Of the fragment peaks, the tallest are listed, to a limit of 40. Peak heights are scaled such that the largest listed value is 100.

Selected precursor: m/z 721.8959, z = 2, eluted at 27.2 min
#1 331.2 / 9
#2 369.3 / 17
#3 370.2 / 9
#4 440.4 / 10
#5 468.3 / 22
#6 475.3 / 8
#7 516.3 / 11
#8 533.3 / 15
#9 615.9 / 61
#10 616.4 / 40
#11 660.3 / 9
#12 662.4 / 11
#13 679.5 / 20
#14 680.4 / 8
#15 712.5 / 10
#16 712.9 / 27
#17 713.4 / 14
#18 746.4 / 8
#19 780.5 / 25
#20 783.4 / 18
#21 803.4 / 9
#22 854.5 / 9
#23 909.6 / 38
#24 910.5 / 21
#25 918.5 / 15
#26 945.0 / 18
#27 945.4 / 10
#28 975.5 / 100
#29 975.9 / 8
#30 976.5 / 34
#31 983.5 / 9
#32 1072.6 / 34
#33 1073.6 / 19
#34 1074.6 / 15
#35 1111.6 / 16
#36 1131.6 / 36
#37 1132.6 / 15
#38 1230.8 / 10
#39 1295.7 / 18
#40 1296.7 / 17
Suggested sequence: VLVGVGDTNLDNVK
Confidence in the match: 99%
Formula: C62H107N17O22
Calculated monoisotopic mass: 1441.7777 Da
Matched intensity: 43%
Cleavages seen: 7 of 13
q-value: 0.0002
Organism: Bifidobacterium longum
Assignments: {"975.5": "y9", "615.9": "y12^2", "1131.6": "y11", "712.9": "precursor-H2O^2", "468.3": "b5", "369.3": "b4", "1074.6": "y10", "1132.6": "y11+i", "918.5": "y8", "1230.8": "y12", "440.4": "a5", "803.4": "y7", "475.3": "y4"}

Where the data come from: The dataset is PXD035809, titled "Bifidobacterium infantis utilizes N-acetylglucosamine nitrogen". The study's record names Bifidobacterium longum subsp. infantis and Bifidobacterium longum subsp. infantis ATCC 15697 = JCM 1222 = DSM 20088. Mid-exponential cell pellets, PBS-washed, lysed in SDS and sonicated; S-Trap reduction, alkylation and trypsin digestion; ZipTip C18 cleanup; Easy-nLC 1000 nanoLC on Orbitrap Fusion, label-free, PEAKS search with 15N as a variable modification. The sample: strain: ATCC 15697 (UMA 272); material: cells; medium: modified MRS with L-cysteine 0.03% only; time: mid-exponential phase. Peptides were produced with trypsin as the protease. MS/MS acquired on Orbitrap Fusion. MS2 resolution: low (0.5 m/z tolerance).